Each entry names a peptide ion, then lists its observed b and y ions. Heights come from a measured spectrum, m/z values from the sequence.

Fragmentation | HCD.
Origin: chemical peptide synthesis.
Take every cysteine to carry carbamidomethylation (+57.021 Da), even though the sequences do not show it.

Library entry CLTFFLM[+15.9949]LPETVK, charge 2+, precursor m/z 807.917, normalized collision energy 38
147.113 14 y_1
246.181 7 y_2
274.122 46 b_2
347.229 21 y_3
375.170 48 b_3
547.302 1 y_9++
573.324 100 y_5
669.307 2 b_5
686.408 22 y_6
782.391 1 b_6
833.444 12 y_7
946.528 12 y_8
1093.596 8 y_9
1240.665 3 y_10
1341.712 3 y_11

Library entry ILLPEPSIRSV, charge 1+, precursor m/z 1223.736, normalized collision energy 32
227.175 6 b_2
340.259 4 b_3
361.219 4 y_3
474.303 4 y_4
658.388 100 y_6
884.484 11 y_8
997.568 3 y_9
1019.625 10 b_9
1106.657 4 b_10

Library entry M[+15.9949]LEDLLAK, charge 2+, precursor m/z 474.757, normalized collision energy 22
147.113 15 y_1
218.150 23 y_2
261.127 33 b_2
331.234 12 y_3
344.697 1 y_6++
390.169 9 b_3
401.239 1 y_7++
444.318 10 y_4
505.196 6 b_4
559.345 25 y_5
618.280 5 b_5
688.388 100 y_6
731.364 5 b_6
801.472 20 y_7

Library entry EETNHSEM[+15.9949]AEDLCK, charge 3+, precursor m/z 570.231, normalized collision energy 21
147.113 15 y_1
259.092 14 b_2
268.131 2 y_4++
307.143 15 y_2
332.652 8 y_5++
349.641 1 b_6++
368.171 18 y_6++
414.162 3 b_7++
420.228 21 y_3
441.688 70 y_7++
487.680 7 b_8++
506.210 5 y_8++
523.198 5 b_9++
535.254 100 y_4
549.726 7 y_9++
587.719 3 b_10++
611.242 2 b_5
618.255 16 y_10++
645.233 4 b_11++
664.297 79 y_5
675.277 35 y_11++
698.274 1 b_6
701.775 1 b_12++
725.800 94 y_12++
735.334 87 y_6
790.322 7 y_13++
827.317 3 b_7
882.370 19 y_7
974.352 1 b_8
1011.412 2 y_8
1098.444 1 y_9

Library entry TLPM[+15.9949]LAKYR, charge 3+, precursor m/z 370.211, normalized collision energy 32
175.119 22 y_1
215.139 23 b_2
233.642 1 y_3++
269.161 2 y_4++
325.703 5 y_5++
338.182 15 y_2
399.221 17 y_6++
447.747 56 y_7++
466.277 23 y_3
504.289 1 y_8++
537.314 57 y_4
643.348 1 b_6
650.398 100 y_5
797.434 18 y_6

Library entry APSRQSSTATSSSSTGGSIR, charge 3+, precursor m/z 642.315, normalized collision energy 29
169.097 5 b_2
175.119 10 y_1
375.235 4 y_3
408.204 32 b_8++
426.215 10 y_9++
432.257 15 y_4
443.723 31 b_9++
489.278 64 y_5
494.246 31 b_10++
520.254 15 y_11++
537.762 14 b_11++
540.289 5 b_5
581.278 4 b_12++
590.326 72 y_6
624.794 5 b_13++
627.321 9 b_6
677.358 96 y_7
714.353 7 b_7
764.390 100 y_8
815.401 45 b_8
851.422 88 y_9
878.925 8 y_18++
886.438 59 b_9
938.454 77 y_10
987.485 28 b_10
1039.501 35 y_11
1074.517 14 b_11
1110.539 5 y_12